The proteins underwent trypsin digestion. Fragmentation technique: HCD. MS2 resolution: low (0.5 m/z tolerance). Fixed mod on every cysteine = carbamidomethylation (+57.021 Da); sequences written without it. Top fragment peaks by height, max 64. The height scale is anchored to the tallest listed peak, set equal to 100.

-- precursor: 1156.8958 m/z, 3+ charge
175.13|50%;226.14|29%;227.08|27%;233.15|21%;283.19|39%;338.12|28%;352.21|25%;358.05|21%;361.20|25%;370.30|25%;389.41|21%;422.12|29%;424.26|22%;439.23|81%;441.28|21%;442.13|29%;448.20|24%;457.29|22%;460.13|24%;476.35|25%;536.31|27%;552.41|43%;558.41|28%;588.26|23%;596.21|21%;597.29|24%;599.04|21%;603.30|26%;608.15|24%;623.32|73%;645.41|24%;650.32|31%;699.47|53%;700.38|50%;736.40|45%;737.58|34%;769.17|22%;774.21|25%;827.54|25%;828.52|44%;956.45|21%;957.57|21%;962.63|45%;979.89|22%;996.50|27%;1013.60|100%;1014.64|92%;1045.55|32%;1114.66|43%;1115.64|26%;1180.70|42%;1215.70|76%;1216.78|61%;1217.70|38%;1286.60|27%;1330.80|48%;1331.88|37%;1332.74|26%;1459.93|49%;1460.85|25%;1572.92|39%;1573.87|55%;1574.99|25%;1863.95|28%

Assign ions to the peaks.
ion	m/z
y1 +R	175.13
y2 +Y	338.12
y3 +T	439.23
y4 +L	552.41
y5 +F	699.47
y6 +Q	827.54
y7 +E	956.45
y8 +G	1013.60
y9 +T	1114.66
y10 +T	1215.70
y11 +D	1330.80
y13 +LE	1572.92
y16 +GSF	1863.95
b5	476.35
b6 +F	623.32
b7 +L	736.40
b9 +PE	962.63
b11 or y21^2	1180.70
y9 M+1	1115.64
y10 M+1	1216.78
y11 M+1	1331.88

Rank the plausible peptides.
  SPGAYFLPEFALSPQGSFLEDTTGEQFLTYR - high

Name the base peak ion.
The m/z 1013.60 peak is y8, meaning the last 8 residues (GEQFLTYR), charge 1+.

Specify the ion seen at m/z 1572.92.
At m/z 1572.92: y13, corresponding to the last 13 residues (LEDTTGEQFLTYR), charge 1+.

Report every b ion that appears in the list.
b5, b6, b7 and b9.